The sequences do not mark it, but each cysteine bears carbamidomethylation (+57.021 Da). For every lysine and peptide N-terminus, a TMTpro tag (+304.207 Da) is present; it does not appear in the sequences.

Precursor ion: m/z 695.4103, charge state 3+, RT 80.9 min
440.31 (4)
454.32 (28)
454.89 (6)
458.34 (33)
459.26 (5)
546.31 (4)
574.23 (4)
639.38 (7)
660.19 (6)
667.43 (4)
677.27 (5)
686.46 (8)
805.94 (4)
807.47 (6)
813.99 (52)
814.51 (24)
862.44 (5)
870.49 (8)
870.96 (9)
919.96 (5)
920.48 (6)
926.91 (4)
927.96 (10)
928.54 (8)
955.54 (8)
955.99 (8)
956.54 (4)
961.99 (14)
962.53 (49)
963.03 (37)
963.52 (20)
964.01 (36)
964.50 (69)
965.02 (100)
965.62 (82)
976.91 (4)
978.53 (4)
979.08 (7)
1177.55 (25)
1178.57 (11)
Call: GLKPSWYADLVAR (99%)
PTMs: only the fixed ones; Calculated mass: 2083.2075 Da; Precursor mass error: +0.7 ppm; Backbone bonds with an ion: 7 of 12; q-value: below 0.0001; Protein match: 1-phosphofructokinase (KY5_3405c, A0A291QAB2); Residues: 141-153; Taxon: Streptomyces formicae; Order not fixed by the main ion series: G1-K3, P4-S5, Y7-D9
Explained peaks:
y4-18	440.31
b3^2	454.32
y4	458.34
y4 isotope	459.26
b5^2	546.31
b6^2	639.38
y7	807.47
b9^2	813.99
b10^2	870.96
b11^2	919.96
b12^2	955.99
y10	1177.55
y10 isotope	1178.57

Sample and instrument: Sample organism: Streptomyces formicae. Conditions of this sample: material: whole-cell biomass; medium: SFM agar; time: 5 days growth. Peptides were generated by digestion with trypsin. Which instrument and fragmentation? Orbitrap Eclipse and CID. The fragment scans are low resolution (about ±0.5 m/z).